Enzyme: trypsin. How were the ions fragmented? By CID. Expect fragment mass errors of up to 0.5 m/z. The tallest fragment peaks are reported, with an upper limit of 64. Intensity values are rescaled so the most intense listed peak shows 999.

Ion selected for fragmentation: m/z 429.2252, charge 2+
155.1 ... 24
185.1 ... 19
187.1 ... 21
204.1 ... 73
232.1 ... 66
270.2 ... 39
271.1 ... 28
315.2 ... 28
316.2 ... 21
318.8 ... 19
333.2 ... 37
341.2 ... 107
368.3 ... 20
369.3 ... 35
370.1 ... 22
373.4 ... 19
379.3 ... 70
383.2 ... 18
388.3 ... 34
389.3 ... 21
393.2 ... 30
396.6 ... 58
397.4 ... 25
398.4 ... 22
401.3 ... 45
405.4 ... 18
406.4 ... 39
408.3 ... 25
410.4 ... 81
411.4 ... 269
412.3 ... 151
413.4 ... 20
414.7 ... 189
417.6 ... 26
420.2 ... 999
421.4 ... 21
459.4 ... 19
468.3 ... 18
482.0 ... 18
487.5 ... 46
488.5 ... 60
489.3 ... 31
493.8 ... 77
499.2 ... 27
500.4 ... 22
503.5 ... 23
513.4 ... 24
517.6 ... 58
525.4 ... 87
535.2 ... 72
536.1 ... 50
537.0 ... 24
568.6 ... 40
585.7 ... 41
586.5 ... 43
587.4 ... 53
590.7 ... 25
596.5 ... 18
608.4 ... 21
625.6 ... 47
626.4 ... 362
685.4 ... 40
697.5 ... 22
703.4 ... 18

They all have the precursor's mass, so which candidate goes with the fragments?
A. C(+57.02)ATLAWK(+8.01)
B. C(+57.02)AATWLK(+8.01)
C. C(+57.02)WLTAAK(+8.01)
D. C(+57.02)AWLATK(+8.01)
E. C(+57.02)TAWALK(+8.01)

The answer is A.

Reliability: very high, 99%
Matched peaks: y1 at 155.1, a2 at 204.1, b2 at 232.1, b3-18 at 315.2, b3 at 333.2, y2 at 341.2, y3 at 412.3, y3 iso1 at 413.4, p-18^2+ at 420.2, b5-18 at 499.2, y4 at 525.4, y5-18 at 608.4, y5 at 626.4, b6-18 at 685.4, y6 at 697.5, b6 at 703.4